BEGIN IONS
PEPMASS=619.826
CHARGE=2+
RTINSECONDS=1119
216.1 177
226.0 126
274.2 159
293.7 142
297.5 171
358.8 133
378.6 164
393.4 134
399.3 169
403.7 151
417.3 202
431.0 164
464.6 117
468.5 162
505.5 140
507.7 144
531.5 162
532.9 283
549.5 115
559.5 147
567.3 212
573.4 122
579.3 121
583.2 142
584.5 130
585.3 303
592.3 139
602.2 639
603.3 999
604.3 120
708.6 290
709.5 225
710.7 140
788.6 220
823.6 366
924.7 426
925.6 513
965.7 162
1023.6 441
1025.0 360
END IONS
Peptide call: SKVTDAAYEVR
Match confidence: secure, 99%
Modifications: none
Calculated monoisotopic mass: 1237.6303 Da
Matched intensity: 39%
Backbone bonds with an ion: 6 of 10
From protein: Aminopeptidase N (pepN, Q11010)
Position in protein: 282-292
Organism: Streptomyces lividans
Order not fixed by the main ion series: S1-K2, A7-E9, V10-R11
Peak annotations: 274.2 -> y2; 708.6 -> y6; 823.6 -> y7; 924.7 -> y8; 1023.6 -> y9; 216.1 -> b2; 531.5 -> b5; 602.2 -> b6; 965.7 -> b9; 549.5 -> y4-NH3; 297.5 -> b3-H2O; 399.3 -> b4-NH3; 584.5 -> b6-H2O; 403.7 -> y3 or y7-H2O++

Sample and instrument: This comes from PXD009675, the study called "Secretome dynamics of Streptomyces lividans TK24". Sample from Streptomyces lividans TK24. Recorded for this sample: strain: TK24; material: culture supernatant (secretome); medium: minimal medium; time: late-log exponential phase; method: in-solution digestion. Proteins were digested with trypsin. Fragmentation used: CID. Low-resolution MS/MS; allow 0.5 m/z on fragment masses.